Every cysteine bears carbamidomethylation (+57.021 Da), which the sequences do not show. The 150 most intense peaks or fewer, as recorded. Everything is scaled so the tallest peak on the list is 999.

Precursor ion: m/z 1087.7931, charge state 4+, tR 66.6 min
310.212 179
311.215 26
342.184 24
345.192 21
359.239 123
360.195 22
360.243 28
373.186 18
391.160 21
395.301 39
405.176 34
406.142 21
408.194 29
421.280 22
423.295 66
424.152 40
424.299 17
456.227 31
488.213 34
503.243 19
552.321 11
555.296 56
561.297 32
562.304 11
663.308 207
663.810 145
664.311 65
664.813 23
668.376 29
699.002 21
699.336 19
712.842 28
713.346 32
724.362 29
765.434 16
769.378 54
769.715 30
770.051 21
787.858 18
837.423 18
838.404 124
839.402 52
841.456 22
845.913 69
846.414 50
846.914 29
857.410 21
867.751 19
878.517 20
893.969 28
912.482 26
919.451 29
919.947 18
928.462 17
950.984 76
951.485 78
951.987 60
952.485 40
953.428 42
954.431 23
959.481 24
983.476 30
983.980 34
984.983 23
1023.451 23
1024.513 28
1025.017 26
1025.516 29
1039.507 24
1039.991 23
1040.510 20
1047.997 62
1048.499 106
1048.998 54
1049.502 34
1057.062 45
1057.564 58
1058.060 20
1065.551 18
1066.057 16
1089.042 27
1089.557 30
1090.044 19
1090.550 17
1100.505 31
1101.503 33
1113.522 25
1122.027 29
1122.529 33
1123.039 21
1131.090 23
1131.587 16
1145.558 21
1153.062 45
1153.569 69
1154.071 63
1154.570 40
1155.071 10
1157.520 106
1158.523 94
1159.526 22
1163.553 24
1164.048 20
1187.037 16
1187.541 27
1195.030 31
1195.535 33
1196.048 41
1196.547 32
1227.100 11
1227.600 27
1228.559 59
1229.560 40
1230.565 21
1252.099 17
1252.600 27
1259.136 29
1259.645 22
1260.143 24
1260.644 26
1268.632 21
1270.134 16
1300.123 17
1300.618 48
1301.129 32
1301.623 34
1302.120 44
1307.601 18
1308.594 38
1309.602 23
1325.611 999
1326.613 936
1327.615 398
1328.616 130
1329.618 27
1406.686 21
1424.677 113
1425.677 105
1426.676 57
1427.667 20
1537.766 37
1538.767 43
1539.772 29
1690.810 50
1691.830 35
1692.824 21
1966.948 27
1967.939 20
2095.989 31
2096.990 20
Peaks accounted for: y12 1325.611, y12 isotope 1326.613, y12 2nd isotope 1327.615, y12++ 663.308, b3 310.212, y12++ isotope 663.810, y12 3rd isotope 1328.616, y7 838.404, y3 359.239, y13 1424.677, y10 1157.520, y13 isotope 1425.677, y10 isotope 1158.523, b4 423.295, y12++ 2nd isotope 664.311, y11 1228.559, b21++ isotope 1057.564, y13 2nd isotope 1426.676, internal-PLMNV 555.296, y14++ 769.378, y7 isotope 839.402, b21++ 1057.062, y14 isotope 1538.767, y8 953.428, y11 isotope 1229.560, internal-EFM[+15.9949] 424.152, a4 395.301, y12-NH3 1308.594, y14 1537.766, internal-PAGFD 488.213, internal-FQE 405.176, y9 isotope 1101.503, y13++ isotope 713.346, y5 561.297, y9 1100.505, internal-PLMN 456.227, internal-FM[+15.9949]I 408.194, internal-PLMNVI 668.376, y6 724.362, y14 2nd isotope 1539.772, b24++ 1259.136, y13++ 712.842, y3 isotope 360.243, b24++ 3rd isotope 1260.644, b3 isotope 311.215, b24++ 2nd isotope 1260.143, internal-PLM 342.184, y8 isotope 954.431, y12++ 3rd isotope 664.813, y12-NH3 isotope 1309.602, b24++ isotope 1259.645, y10 2nd isotope 1159.526, internal-M[+15.9949]IV 360.195, internal-LPIP 421.280, internal-DFQ 391.160, internal-EFM[+15.9949]-H2O 406.142, y11 2nd isotope 1230.565, b21++ 2nd isotope 1058.060, b8 878.517, y12-H2O 1307.601, internal-PAGF 373.186, b4 isotope 424.299, y5 isotope 562.304, internal-PIPLM 552.321
Best match: VLPIPLMNVINGGVHADSGLDFQEFM[+15.9949]IVPAGFDNYSDALR
How sure: fairly high
Modified residues: oxidation on M26
Chemical formula: C196H299N49O59S2
Precursor error: +2.0 ppm
Matched intensity: 67%
Protein: Enolase (eno, B5Y9E0)
Residues: 145-184
Precursor neutral mass: 4347.143 Da
Residues the ladder does not order: V1-P3, P5-N8, V9-D21, F22-E24, F25-M26, S36-D37, A38-R40

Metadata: The sample: organism: SEM1b microbial consortium (Ruminiclostridium thermocellum, Coprothermobacter proteolyticus, Methanothermobacter thermautotrophicus and others); material: cells from culture; medium: spruce cellulose medium; time: 18 h. Digestion enzyme: trypsin. Mass spectrometer Q Exactive, fragmentation HCD.